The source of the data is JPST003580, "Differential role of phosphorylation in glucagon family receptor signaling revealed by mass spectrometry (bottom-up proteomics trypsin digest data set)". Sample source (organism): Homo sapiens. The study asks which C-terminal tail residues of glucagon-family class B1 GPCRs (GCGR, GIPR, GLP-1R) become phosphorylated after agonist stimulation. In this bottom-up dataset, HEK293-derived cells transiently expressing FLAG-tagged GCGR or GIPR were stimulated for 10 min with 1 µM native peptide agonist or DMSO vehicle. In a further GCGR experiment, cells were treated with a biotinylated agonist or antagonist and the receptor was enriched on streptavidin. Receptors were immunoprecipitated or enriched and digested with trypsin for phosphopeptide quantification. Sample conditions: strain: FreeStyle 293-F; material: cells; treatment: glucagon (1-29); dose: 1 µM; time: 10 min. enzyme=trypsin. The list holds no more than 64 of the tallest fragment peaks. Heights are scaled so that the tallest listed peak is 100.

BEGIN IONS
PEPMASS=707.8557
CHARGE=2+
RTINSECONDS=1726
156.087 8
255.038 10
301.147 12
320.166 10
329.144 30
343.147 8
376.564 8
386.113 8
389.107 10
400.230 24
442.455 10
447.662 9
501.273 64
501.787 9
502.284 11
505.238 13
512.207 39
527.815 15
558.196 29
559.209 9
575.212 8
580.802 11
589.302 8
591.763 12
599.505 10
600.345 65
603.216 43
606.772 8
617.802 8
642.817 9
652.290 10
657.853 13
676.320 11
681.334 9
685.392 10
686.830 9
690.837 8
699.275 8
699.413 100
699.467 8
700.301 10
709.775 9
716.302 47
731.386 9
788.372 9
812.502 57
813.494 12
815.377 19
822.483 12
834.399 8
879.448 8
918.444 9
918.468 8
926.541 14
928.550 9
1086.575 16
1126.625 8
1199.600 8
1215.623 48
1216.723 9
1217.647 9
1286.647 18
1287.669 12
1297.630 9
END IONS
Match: (cam)-AAEC(cam)NIVVTQPR
How sure: very likely, 90%
Modified residues: carbamidomethylation on the N-terminus and carbamidomethylation on C4
Mass error: -4.7 ppm
Share of listed intensity explained: 52%
Bond coverage: 9 of 11
From protein: ATP-dependent RNA helicase A (DHX9, Q08211)
Species: Homo sapiens
Precursor neutral mass: 1413.697 Da
Explained peaks: a3 = 301.147, b3 = 329.144, y3 = 400.230, y4 = 501.273, y5 = 600.345, b5 = 603.216, b6-NH3 = 699.275, y6 = 699.413, b6 = 716.302, y7 = 812.502, b7 = 815.377, y8 = 926.541, y9 = 1086.575, y10 = 1215.623, y11 = 1286.647